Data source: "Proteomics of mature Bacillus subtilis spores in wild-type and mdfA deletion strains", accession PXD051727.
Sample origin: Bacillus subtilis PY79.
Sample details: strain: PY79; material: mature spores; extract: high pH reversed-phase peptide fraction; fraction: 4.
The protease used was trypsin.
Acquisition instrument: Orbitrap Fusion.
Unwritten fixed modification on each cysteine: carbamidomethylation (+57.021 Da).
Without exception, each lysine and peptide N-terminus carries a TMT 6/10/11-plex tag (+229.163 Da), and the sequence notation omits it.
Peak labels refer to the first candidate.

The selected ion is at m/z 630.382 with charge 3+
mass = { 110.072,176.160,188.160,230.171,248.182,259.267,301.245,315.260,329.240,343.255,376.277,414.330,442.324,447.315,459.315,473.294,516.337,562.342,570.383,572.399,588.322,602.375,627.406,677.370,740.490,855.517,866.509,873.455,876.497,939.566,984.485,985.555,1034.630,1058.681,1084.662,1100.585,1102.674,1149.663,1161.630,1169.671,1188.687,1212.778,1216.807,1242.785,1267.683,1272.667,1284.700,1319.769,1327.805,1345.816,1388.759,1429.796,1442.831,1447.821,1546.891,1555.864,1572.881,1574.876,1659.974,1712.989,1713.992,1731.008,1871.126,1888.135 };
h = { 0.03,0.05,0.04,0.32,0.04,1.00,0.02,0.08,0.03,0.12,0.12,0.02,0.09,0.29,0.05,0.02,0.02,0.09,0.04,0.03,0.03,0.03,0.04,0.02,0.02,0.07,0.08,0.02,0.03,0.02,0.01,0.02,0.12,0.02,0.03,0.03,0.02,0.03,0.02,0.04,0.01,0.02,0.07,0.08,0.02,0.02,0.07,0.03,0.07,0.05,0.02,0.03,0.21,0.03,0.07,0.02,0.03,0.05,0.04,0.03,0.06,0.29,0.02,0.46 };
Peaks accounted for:
| m/z | ion |
|---|---|
| 376.277 | y(1) +K |
| 447.315 | y(2) +A |
| 562.342 | y(3) +N(deam) |
| 677.370 | y(4) +D |
| 1034.630 | y(5) +K |
| 1149.663 | y(6) +D |
| 1319.769 | y(8) +GI |
| 1447.821 | y(9) +Q |
| 1546.891 | y(10) +V |
| 343.255 | b(1) +L |
| 442.324 | b(2) +V |
| 570.383 | b(3) +Q |
| 627.406 | b(4) +G |
| 740.490 | b(5) +I |
| 855.517 | b(6) +D |
| 1212.778 | b(7) +K |
| 1327.805 | b(8) +D |
| 1442.831 | b(9) +N(deam) |
| 315.260 | a(1) |
| 414.330 | a(2) |
| 588.322 | int. DKD |
| 230.171 | whole tag |
Possible peptides: {"LVQGIDKDN(deam)AK": "99%"}
Formula: C75[13C]12H148N17[15N]3O25; Share of listed intensity explained: 39%; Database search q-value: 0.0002; Observed mass: 1888.124 Da; Order taken from the database: none